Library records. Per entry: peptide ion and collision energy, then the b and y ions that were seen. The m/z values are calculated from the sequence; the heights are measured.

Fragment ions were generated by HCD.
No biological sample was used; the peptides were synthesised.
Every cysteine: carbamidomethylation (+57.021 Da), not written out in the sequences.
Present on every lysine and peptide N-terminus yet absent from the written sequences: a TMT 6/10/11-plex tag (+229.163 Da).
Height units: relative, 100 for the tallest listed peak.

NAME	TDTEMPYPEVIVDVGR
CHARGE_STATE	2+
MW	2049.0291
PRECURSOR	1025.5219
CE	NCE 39
peak_mz	norm. int.	annotation
1719.835	5	b13+
1604.808	10	b12+
1374.709	12	y12+
1293.587	9	b9+
1243.668	35	y11+
1067.492	26	b7+
983.552	20	y9+
904.428	8	b6+
807.376	47	b5+
757.457	14	y7+
676.335	64	b4+
547.292	14	b3+
545.304	8	y5+
446.245	51	b2+
331.209	100	y3+
232.140	11	y2+
175.119	24	y1+

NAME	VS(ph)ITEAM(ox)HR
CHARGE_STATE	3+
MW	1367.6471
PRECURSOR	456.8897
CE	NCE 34
peak_mz	norm. int.	annotation
910.448	2	b6+
839.411	3	b5+
760.341	12	y6+
710.369	2	b4+
659.293	57	y5+
609.321	5	b3+
530.250	100	y4+
496.237	19	b2+
459.213	47	y3+
380.674	21	y6++
330.150	10	y5++
329.239	44	b1+
312.178	66	y2+
265.629	33	y4++
230.110	10	y3++
175.119	77	y1+
156.593	13	y2++

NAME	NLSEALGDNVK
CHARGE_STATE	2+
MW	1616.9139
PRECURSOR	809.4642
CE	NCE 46
peak_mz	norm. int.	annotation
1029.541	5	b8+
945.557	1	y7+
914.514	2	b7+
874.520	2	y6+
857.493	4	b6+
761.435	5	y5+
744.409	23	b5+
704.414	2	y4+
673.372	45	b4+
589.387	12	y3+
544.329	31	b3+
475.344	9	y2+
457.297	30	b2+
376.276	40	y1+
344.213	100	b1+

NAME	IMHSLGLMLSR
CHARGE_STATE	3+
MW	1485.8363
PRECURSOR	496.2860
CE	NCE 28
peak_mz	norm. int.	annotation
876.497	24	y8+
868.491	2	b6+
789.465	29	y7+
698.386	7	b4+
676.381	100	y6+
619.360	15	y5+
613.354	2	b9++
611.354	19	b3+
556.812	6	b8++
507.282	10	y9++
506.276	35	y4+
491.291	18	b7++
474.295	47	b2+
438.752	1	y8++
434.749	52	b6++
406.239	16	b5++
375.235	17	y3+
349.696	98	b4++
343.254	7	b1+
306.180	62	b3++
262.151	3	y2+
175.119	6	y1+

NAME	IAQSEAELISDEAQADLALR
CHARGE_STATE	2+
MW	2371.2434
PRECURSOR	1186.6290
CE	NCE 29
peak_mz	norm. int.	annotation
1386.731	20	b11+
1184.672	40	b9+
1071.588	40	b8+
986.527	40	y9+
958.504	40	b7+
857.484	20	y8+
829.462	20	b6+
758.425	40	b5+
542.350	40	b3+
472.324	100	y4+
414.291	40	b2+
343.254	60	b1+
175.119	40	y1+